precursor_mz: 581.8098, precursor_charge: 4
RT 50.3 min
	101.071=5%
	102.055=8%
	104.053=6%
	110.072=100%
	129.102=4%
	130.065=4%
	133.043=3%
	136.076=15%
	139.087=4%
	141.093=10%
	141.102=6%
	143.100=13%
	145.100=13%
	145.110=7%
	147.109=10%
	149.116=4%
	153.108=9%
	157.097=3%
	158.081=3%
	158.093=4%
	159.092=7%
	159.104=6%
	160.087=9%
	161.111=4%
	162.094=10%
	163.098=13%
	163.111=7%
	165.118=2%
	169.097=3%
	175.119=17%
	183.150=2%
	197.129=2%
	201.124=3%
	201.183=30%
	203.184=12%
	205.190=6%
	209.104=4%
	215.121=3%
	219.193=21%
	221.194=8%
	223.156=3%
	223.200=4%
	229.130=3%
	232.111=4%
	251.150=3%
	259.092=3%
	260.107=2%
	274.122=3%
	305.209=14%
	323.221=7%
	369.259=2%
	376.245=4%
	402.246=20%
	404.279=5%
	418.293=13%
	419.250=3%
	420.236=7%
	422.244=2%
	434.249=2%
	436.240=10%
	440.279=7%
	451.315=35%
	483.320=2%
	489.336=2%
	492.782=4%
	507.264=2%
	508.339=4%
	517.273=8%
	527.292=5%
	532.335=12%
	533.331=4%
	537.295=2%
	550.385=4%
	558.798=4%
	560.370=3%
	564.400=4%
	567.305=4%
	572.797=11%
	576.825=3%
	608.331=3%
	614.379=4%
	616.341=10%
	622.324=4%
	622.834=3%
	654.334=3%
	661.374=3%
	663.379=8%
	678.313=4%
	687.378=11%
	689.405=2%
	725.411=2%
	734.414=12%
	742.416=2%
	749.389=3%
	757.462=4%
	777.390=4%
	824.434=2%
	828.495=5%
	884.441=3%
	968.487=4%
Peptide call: [iTRAQ8plex]-INMAHLC[Carbamidomethyl]VIGSHAVN[Deamidated]GVAR
Confidence: 0.99
Lower-ranked matches: none
Elemental formula: C92[13C]7H166N31[15N]O28S2
Calculated mass: 2323.2196 Da
Error: -4.1 ppm
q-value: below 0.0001
Source protein: Glycogen phosphorylase, brain form (PYGB, P11216)
Position in protein: 440-458
Protein's organism: Homo sapiens
Observed mass: 2323.210 Da
What each peak is: 110.072 imm. H, 402.246 y4, 175.119 y1, 418.293 b1, 734.414 b4, 532.335 b2, 687.378 y7, 572.797 b7 2+, 616.341 y6, 436.240 b5 2+, 517.273 y5, 663.379 b3, 104.053 imm. M, 492.782 b6 2+, 158.093 y1-NH3, 622.324 b8 2+, 968.487 y10, 133.043 imm. C(cam), 229.130 y2-NH3, 824.434 y8

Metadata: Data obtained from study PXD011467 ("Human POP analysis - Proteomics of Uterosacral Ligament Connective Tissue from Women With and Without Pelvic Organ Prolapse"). Taxon: Homo sapiens. Experimental condition: material: uterosacral ligament connective tissue. Cleavage enzyme: trypsin. Analysis was carried out on Q Exactive.